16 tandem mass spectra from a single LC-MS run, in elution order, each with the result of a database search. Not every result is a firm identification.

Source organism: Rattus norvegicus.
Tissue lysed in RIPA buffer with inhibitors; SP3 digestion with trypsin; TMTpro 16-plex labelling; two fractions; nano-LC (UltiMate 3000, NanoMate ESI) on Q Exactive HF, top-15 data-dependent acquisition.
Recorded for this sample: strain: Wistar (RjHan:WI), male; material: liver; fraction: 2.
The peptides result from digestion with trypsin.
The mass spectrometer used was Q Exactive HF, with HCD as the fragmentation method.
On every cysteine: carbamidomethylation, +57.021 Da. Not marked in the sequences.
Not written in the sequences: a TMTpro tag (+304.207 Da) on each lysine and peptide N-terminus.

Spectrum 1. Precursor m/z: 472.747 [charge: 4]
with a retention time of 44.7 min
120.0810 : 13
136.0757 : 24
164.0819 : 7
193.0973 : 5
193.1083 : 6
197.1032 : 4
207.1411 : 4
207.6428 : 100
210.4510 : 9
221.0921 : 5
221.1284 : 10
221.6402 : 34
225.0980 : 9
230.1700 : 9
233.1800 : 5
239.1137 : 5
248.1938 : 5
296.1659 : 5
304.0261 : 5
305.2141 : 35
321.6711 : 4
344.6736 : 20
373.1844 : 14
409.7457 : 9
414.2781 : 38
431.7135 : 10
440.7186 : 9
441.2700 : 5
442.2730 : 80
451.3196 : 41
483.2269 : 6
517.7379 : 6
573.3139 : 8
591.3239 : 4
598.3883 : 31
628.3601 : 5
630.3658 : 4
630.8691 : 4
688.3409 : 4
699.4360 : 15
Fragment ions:
120.08  immonium F
136.08  immonium Y
193.10  int GY-28
197.10  int SH-28
221.09  int GY
221.64  b1^2
225.10  int SH
239.11  int HT
305.21  tag ion
344.67  b3^2
373.18  b4^2
409.75  y4-18^2
414.28  a1
442.27  b1
451.32  y1
483.23  b6^2
517.74  b7-18^2
573.31  b2
598.39  y2
688.34  b3
699.44  y3
Best hit: HMN[+0.9840]GYGSHTFK
Certainty: very strong
Intensity explained: 66%
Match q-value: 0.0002

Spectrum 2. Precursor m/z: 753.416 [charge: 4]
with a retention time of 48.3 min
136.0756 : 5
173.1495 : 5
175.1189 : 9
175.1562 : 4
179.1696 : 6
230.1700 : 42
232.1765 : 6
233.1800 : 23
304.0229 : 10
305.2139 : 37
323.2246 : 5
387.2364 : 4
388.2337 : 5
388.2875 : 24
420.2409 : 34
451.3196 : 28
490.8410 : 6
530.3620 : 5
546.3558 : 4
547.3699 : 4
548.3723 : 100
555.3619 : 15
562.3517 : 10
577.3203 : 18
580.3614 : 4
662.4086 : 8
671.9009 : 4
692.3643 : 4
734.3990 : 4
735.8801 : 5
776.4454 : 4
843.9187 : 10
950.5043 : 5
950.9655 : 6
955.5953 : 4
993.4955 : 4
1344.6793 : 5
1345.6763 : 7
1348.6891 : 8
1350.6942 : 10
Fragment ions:
305.21  tag ion
420.24  b1
451.32  y1
490.84  y3^2
530.36  y2-18
546.36  y4-18^2
548.37  y2
555.36  y4^2
562.35  int KE
577.32  b5^2
662.41  y6^2
692.36  b7^2
734.40  int GKED
735.88  b8^2
776.45  int VDEK
843.92  b10^2
950.97  b12^2
Best hit: DGKEDETSTDVDEKPK via the M+1 peak
Certainty: very strong
Intensity explained: 60%
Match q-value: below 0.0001

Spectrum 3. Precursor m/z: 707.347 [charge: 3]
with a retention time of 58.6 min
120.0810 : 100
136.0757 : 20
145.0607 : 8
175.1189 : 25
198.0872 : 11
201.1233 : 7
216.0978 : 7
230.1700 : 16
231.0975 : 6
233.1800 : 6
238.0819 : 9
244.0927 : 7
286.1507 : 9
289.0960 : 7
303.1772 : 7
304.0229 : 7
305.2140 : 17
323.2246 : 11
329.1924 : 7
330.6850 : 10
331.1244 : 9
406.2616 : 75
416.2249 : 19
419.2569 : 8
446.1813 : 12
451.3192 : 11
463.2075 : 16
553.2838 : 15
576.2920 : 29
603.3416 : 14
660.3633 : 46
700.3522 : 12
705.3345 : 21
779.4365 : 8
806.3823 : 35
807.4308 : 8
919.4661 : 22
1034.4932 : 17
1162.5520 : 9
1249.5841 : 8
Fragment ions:
120.08  immonium F
145.06  int SG
175.12  y1
198.09  int TN-18
216.10  int TN
231.10  int TE
244.09  int GAD
286.15  y2-17
289.10  int CQ
303.18  y2
305.21  tag ion
331.12  int SGAD
446.18  y3-17
463.21  y3
576.29  y4
603.34  b3-64
660.36  b4-64
705.33  y5
806.38  y6
807.43  b5-64
919.47  y7
1034.49  y8
1162.55  y10
1249.58  y11
Best hit: M[+15.9949]TNGFSGADLTEICQR
Certainty: strong
Intensity explained: 65%
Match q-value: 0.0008

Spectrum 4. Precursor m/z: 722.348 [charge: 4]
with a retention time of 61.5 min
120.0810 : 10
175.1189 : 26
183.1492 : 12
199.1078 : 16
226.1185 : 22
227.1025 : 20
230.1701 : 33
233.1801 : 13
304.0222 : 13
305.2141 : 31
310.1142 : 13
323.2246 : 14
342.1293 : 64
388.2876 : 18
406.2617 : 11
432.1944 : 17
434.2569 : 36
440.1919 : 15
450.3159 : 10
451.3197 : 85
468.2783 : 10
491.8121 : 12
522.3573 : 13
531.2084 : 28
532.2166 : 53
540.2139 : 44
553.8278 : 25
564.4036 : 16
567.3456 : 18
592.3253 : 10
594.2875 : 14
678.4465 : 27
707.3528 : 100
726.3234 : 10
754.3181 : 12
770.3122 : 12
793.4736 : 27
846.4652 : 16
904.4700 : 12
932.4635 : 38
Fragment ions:
305.21  tag ion
406.26  a1
434.26  b1
451.32  y1
522.36  y2
531.21  b6-18^2
540.21  b6^2
553.83  y7^2
594.29  b2
726.32  a3
754.32  b3
Best hit: ECCH[+15.9949]GDLLECADDRAELAK
Certainty: very weak

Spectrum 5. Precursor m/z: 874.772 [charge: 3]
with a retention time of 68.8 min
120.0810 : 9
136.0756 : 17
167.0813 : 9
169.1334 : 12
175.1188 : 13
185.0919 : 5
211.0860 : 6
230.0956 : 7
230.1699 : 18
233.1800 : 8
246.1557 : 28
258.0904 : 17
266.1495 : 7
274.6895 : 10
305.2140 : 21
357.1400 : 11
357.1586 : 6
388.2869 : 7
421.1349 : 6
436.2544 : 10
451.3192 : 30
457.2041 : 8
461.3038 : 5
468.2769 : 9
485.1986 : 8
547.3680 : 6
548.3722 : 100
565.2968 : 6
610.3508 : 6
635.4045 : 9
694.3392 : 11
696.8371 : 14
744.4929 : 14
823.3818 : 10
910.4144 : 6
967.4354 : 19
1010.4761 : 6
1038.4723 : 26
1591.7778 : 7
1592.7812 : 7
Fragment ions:
167.08  int PS-18
185.09  int PS
230.10  int PC-28
258.09  int PC
274.69  y2^2
305.21  tag ion
357.14  int PSGN[+0.9840]
357.16  int PCV
436.25  b1
451.32  y1
485.20  int PSGN[+0.9840]GA
548.37  y2
565.30  b2
694.34  b3
744.49  y4
823.38  b4
910.41  b5
967.44  b6
1010.48  a7
1038.47  b7
Best hit: MEEESGAPCVPSGN[+0.9840]GAPVPK
Certainty: strong
Intensity explained: 62%

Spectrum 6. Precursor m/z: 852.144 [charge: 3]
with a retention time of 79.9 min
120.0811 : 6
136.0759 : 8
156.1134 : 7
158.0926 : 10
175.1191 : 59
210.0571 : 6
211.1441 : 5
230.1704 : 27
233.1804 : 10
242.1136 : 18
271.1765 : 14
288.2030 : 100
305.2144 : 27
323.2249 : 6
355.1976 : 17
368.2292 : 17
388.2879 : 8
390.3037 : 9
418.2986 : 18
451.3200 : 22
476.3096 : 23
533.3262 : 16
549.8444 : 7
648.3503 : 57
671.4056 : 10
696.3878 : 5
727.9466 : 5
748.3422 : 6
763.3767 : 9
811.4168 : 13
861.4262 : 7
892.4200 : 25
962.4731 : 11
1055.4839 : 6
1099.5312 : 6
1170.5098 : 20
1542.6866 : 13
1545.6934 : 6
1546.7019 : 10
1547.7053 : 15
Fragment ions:
120.08  immonium F
158.09  y1-17
175.12  y1
271.18  y2-17
288.20  y2
305.21  tag ion
476.31  b3^2
549.84  b4^2
671.41  b7^2
727.95  b8^2
748.34  y7
861.43  y8
962.47  y9
1099.53  y10
Best hit: KVDFVSGLHTLCGAGDIR via the M+1 peak
Certainty: very strong
Intensity explained: 44%
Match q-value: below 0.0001

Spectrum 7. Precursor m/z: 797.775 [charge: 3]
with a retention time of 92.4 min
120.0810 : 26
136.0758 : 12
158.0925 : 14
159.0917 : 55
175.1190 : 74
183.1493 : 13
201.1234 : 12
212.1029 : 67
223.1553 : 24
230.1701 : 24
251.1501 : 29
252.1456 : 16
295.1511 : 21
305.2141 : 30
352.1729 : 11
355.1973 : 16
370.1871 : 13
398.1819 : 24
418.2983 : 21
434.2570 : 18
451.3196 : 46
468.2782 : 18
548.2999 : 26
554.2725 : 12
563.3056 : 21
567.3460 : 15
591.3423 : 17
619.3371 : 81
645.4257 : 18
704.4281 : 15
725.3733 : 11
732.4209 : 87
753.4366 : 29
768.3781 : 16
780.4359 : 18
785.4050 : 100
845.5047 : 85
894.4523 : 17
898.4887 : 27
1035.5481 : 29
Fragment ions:
136.08  immonium Y
158.09  y1-17
159.09  immonium W
175.12  y1
212.10  int PN
223.16  int LH-28
251.15  int LH
305.21  tag ion
352.17  y3-17
398.18  int PNW
434.26  b1
548.30  b2
554.27  int PVGYH
591.34  a3
619.34  b3
704.43  a4
732.42  b4
768.38  y7-17
785.41  y7
845.50  b5
898.49  y8
1035.55  y9
Best hit: ENALLPNWLHLPVGYHGR via the M+1 peak
Certainty: very strong
Intensity explained: 71%
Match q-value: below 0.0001

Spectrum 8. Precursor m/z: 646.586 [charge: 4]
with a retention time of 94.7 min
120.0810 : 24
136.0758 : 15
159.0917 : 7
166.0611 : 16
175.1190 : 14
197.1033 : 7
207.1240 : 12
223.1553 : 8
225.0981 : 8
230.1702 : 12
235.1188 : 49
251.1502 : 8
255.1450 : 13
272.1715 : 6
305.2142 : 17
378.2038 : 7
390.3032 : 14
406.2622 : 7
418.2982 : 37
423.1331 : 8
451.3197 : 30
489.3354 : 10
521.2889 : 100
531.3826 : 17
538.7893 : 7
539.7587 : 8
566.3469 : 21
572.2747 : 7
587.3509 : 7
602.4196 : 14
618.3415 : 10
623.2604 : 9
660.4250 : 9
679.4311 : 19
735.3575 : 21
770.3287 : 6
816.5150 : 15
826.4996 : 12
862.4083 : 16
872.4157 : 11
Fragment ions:
120.08  immonium F
305.21  tag ion
378.20  b4^2
406.26  b1
423.13  int CDF
451.32  y1
521.29  b2
566.35  y2
572.27  b7^2
618.34  b3
623.26  int PHLCD
679.43  y3
770.33  int PHLCDF
826.50  y4
Best hit: TDPHLCDFLESHFLDK via the M+1 peak
Certainty: very strong
Intensity explained: 43%
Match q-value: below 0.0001

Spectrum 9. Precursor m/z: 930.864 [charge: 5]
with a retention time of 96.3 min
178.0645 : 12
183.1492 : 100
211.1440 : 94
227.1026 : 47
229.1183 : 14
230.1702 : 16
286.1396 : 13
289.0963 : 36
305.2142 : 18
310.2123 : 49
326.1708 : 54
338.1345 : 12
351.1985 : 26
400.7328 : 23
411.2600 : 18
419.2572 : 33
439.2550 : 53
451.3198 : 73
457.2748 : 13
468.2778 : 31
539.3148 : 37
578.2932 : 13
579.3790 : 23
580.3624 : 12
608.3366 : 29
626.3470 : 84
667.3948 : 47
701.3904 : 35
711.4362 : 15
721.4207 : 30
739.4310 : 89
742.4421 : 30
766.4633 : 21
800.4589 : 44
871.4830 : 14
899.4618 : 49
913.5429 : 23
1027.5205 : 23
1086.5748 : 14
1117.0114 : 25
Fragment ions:
286.14  int N[+0.9840]GL
305.21  tag ion
310.21  int LVP
326.17  int VEP
439.26  int PIVE
451.32  y1
468.28  b1
539.31  b2
580.36  y2
608.34  b3-18
626.35  b3
667.39  y3
711.44  a4
721.42  b4-18
739.43  b4
766.46  y4
899.46  b5
1027.52  b6
1117.01  y16^2
Best hit: YASICQQN[+0.9840]GLVPIVEPEVLPDGDHDLEHCQYVSEK via the M+2 peak
Certainty: strong
Intensity explained: 54%

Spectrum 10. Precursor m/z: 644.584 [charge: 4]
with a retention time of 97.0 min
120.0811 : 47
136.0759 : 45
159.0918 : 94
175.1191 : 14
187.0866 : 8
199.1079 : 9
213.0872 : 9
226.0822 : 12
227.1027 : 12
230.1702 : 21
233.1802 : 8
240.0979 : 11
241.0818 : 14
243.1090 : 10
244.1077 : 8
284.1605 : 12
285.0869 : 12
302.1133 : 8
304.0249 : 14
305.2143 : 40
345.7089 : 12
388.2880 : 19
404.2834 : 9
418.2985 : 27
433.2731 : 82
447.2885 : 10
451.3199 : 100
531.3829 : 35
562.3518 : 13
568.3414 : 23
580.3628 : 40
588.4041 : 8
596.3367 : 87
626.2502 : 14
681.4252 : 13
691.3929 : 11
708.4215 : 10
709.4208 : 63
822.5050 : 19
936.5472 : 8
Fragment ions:
136.08  immonium Y
159.09  immonium W
243.11  int NQ
244.11  int GW
302.11  int WD
305.21  tag ion
345.71  y3-18^2
433.27  b1
451.32  y1
562.35  y2-18
568.34  a2
580.36  y2
596.34  b2
681.43  a3
691.39  y3-17
708.42  y3
709.42  b3
822.51  b4
936.55  b5
Best hit: QYLLNQGWWDEEQEK via the M+1 peak
Certainty: very strong
Intensity explained: 68%
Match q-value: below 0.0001

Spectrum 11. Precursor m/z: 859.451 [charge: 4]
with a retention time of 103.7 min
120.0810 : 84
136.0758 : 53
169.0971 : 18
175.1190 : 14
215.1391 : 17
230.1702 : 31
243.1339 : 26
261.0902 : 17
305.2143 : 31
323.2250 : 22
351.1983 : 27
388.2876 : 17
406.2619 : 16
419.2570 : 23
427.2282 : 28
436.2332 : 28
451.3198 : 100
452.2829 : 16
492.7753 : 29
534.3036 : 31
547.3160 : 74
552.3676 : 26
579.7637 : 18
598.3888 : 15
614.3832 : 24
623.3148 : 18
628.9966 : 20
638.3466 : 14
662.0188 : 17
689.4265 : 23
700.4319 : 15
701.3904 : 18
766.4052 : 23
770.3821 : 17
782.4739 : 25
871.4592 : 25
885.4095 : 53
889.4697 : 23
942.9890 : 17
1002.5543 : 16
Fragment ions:
305.21  tag ion
419.26  b1
451.32  y1
547.32  b2
552.37  y2
689.43  y3
701.39  b4
871.46  b6-18
889.47  b6
1002.55  b7
Best hit: NQPGSTLMEILETPATEQQELEHTK via the M+2 peak
Certainty: strong
Intensity explained: 32%
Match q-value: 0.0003

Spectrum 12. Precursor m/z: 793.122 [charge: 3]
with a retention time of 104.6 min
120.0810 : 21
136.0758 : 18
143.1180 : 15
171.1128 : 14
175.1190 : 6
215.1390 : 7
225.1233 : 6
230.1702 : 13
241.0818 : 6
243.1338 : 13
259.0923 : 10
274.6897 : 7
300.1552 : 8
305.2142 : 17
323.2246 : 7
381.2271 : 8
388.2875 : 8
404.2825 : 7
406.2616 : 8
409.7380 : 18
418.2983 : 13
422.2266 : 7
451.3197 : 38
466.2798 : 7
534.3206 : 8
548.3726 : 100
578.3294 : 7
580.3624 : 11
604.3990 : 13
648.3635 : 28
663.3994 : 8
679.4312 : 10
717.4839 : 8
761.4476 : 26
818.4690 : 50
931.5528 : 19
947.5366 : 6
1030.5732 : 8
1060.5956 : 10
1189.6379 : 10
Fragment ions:
143.12  int LG-28
171.11  int LG
215.14  int LE-28
225.12  int LE-18
241.08  int EE-18
243.13  int LE
259.09  int EE
274.69  y2^2
300.16  int GLE
305.21  tag ion
406.26  b1
451.32  y1
534.32  b2
548.37  y2
648.36  b3
663.40  y3
761.45  b4
818.47  b5
931.55  b6
1060.60  b7
1189.64  b8
Best hit: TQNLGLEELGIELDPK
Certainty: very strong
Intensity explained: 68%
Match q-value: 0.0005
Peptide ends: one end was not made by the enzyme

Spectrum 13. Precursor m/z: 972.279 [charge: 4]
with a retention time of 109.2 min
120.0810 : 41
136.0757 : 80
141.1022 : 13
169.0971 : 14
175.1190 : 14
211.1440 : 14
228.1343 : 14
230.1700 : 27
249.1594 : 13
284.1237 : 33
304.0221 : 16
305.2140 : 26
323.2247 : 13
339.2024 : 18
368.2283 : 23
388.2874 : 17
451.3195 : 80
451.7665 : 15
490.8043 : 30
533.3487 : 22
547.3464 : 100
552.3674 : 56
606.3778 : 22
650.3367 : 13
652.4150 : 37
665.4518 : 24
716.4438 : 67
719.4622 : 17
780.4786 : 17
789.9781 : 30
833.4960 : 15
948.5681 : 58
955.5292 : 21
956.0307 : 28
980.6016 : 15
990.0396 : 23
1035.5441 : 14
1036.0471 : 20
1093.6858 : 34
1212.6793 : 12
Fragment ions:
120.08  immonium F
136.08  immonium Y
141.10  int PA-28
169.10  int PA
211.14  int IP
228.13  int NI
284.12  int PAD
305.21  tag ion
339.20  int PLQ
451.32  y1
490.80  b3^2
547.35  b4^2
552.37  y2
652.42  b6^2
665.45  y3
716.44  b7^2
780.48  y4
789.98  b8^2
833.50  b9^2
948.57  y6
955.53  b11^2
956.03  b11^2 13C
980.60  b3
1035.54  b12^2
1036.05  b12^2 13C
1093.69  b4
1212.68  y8
Best hit: KENIPLQFSEDCLYLNVYTPADLTK via the M+2 peak
Certainty: weak
Not ruled out: KENIPLQFSEDCLYLN[+0.9840]VYTPADLTK via the M+1 peak (very weak)
Either deamidation, or the instrument picked a heavier isotope.

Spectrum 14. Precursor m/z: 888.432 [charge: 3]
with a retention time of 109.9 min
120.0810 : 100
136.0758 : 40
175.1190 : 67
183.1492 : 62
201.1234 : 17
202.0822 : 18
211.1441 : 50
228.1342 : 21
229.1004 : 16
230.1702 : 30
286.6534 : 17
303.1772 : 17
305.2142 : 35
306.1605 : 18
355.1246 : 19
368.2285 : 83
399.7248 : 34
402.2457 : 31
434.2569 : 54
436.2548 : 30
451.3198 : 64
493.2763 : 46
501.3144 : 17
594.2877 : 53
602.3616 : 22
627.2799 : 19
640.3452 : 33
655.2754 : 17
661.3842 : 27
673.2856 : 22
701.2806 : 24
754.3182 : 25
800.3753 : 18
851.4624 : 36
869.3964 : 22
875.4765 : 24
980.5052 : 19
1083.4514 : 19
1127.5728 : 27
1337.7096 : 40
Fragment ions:
120.08  immonium F
136.08  immonium Y
175.12  y1
305.21  tag ion
434.26  b1
594.29  b2
754.32  b3
851.46  y7
980.51  y8
1083.45  b6
1127.57  y9
1337.71  y11
Best hit: ECCQSNLEPLFEGYIETLR via the M+1 peak
Certainty: very strong
Intensity explained: 39%
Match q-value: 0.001

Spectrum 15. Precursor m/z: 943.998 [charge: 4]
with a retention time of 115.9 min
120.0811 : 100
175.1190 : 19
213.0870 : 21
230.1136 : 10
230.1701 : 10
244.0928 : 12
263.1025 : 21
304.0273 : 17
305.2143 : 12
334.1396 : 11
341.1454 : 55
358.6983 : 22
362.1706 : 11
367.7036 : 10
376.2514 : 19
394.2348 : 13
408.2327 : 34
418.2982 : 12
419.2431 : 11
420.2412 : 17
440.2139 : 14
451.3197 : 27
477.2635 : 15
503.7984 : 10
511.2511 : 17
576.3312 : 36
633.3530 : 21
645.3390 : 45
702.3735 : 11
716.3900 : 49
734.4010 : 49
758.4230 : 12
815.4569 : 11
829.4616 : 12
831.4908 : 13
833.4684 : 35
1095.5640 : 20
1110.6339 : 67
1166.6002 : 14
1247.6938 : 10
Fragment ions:
120.08  immonium F
175.12  y1
244.09  int DQ
263.10  int FD
305.21  tag ion
334.14  int FDA
362.17  int VFD
419.24  y3
420.24  b1
477.26  b2
576.33  b3
633.35  b4
645.34  y5
716.39  b5-18
734.40  b5
758.42  y6
815.46  b6-18
829.46  y7
833.47  b6
1095.56  b8
1110.63  y10
1166.60  b9
1247.69  y11
Best hit: DGVGTVFDAFP[+15.9949]DQVAIQLNDTHPALAIPELMR via the M+2 peak
Certainty: moderate
Not ruled out: DGVGTVFDAFPDQVAIQLNDTH[+15.9949]PALAIPELMR via the M+2 peak (very weak)
Too few site-determining ions to place the modification firmly.

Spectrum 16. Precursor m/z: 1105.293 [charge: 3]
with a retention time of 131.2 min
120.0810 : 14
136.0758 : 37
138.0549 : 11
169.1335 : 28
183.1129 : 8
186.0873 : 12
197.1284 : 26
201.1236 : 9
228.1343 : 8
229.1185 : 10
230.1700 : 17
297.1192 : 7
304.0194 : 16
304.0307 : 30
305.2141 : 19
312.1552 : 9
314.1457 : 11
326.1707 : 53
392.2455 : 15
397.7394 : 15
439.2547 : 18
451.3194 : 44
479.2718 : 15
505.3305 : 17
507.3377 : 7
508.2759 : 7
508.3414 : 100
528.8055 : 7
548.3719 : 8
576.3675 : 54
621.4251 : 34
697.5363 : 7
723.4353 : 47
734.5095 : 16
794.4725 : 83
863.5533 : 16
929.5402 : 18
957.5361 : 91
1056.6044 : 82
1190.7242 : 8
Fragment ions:
120.08  immonium F
136.08  immonium Y
169.13  int VP-28
183.11  int LS-18
186.09  int GQ
197.13  int VP
201.12  int LS
228.13  int QV
229.12  int VE
305.21  tag ion
314.15  int GQQ
326.17  int PVE
392.25  b1
439.25  int PVEL
451.32  y1
505.33  b2
508.34  y2
548.37  a3
576.37  b3
621.43  y3
723.44  b4
734.51  y4
794.47  b5
863.55  y5
929.54  a6
957.54  b6
1056.60  b7
1190.72  y8
Best hit: SLAFAYVPVELSEVGQQVEVELLGK via the M+1 peak
Certainty: very strong
Intensity explained: 86%
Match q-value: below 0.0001